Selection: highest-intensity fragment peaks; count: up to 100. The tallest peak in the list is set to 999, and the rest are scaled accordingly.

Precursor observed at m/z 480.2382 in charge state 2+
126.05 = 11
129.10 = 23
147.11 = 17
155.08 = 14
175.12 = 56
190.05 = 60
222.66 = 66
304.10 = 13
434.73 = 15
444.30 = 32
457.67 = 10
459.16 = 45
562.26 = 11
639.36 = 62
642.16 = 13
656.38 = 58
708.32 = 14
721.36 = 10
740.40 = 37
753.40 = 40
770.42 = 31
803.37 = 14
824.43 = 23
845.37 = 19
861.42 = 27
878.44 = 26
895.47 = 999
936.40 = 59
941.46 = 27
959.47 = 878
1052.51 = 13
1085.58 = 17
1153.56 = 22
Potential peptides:
#1 (ac)-M(ox)NPDLRR - 90%
Mods: acetylation on the N-terminus and oxidation on M1
Formula: C38H66N14O13S
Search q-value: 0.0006
Neutral mass: 958.462 Da
Residues whose order the peaks leave open: P3-D4, L5-R6
Annotation:
959.47	precursor
639.36	y5-17
190.05	b1
656.38	y5
175.12	y1
753.40	y6-17
444.30	y3
770.42	y6
304.10	b2
721.36	b6-64

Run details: Sample organism: Homo sapiens. Proteins were subjected to digestion with trypsin. MS/MS acquired on Q Exactive Plus. Note that fragments of known charge are reported as if singly charged.